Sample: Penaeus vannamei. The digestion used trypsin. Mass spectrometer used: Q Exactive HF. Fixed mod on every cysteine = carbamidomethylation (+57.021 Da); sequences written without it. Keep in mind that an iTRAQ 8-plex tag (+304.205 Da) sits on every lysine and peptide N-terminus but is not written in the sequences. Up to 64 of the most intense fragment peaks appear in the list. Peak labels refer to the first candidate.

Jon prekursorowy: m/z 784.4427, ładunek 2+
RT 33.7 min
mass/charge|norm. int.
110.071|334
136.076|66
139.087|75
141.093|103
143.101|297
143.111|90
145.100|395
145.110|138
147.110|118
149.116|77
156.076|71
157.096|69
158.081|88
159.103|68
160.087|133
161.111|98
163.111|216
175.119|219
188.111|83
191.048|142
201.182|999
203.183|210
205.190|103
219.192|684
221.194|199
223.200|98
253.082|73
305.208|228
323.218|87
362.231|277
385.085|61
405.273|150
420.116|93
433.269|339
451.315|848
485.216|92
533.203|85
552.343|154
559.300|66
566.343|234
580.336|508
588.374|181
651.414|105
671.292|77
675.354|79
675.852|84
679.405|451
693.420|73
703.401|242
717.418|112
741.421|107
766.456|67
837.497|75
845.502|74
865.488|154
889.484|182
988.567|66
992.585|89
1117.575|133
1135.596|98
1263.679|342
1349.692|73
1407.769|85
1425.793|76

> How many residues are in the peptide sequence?
The peptide is 8 residues long.

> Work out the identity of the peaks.
* 451.315 = y1+
* 580.336 = b3+
* 679.405 = b4+
* 433.269 = b2+
* 110.071 = Imm-H
* 362.231 = b1+
* 703.401 = y3+
* 566.343 = y2+
* 889.484 = y4+
* 865.488 = b5+
* 552.343 = a3+
* 405.273 = a2+
* 1117.575 = b7+
* 651.414 = a4+
* 559.300 = b7++
* 988.567 = y5+

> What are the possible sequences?
GAFVWHDK
Probability: 99%

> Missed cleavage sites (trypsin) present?
Count: 0.

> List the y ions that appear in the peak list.
y1, y2, y3, y4 and y5.

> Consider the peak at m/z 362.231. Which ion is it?
m/z 362.231 is b1+: the first residue (G), charge 1+.